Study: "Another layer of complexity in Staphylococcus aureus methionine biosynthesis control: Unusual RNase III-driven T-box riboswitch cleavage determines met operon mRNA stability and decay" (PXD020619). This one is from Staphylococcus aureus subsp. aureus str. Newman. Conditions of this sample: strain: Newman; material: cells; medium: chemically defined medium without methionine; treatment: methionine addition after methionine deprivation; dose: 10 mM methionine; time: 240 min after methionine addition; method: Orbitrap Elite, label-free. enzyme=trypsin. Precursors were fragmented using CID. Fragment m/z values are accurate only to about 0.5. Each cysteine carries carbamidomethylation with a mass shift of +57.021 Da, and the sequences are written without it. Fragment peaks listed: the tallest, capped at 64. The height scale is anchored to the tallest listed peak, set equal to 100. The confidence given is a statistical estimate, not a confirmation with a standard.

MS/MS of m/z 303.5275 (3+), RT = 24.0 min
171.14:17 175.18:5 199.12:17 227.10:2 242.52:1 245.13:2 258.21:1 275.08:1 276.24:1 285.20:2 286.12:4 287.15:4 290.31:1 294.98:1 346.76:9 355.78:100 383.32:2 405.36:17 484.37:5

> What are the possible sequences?
VVLLTAHR (confidence 0.99)

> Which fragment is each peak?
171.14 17 a(2)
175.18 5 y(1)
199.12 17 b(2)
227.10 2 unassigned
242.52 1 unassigned
245.13 2 unassigned
258.21 1 unassigned
275.08 1 unassigned
276.24 1 unassigned
285.20 2 unassigned
286.12 4 unassigned
287.15 4 unassigned
290.31 1 unassigned
294.98 1 unassigned
346.76 9 y(6)-H2O²⁺
355.78 100 y(6)²⁺
383.32 2 unassigned
405.36 17 y(7)²⁺
484.37 5 y(4)

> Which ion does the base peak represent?
That peak, m/z 355.78, is y(6)²⁺: the last 6 residues (LLTAHR), charge 2+.

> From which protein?
UDP-N-acetylglucosamine 2-epimerase (non-hydrolyzing) (capP, A0A0H3KDG3), residues 209 to 216.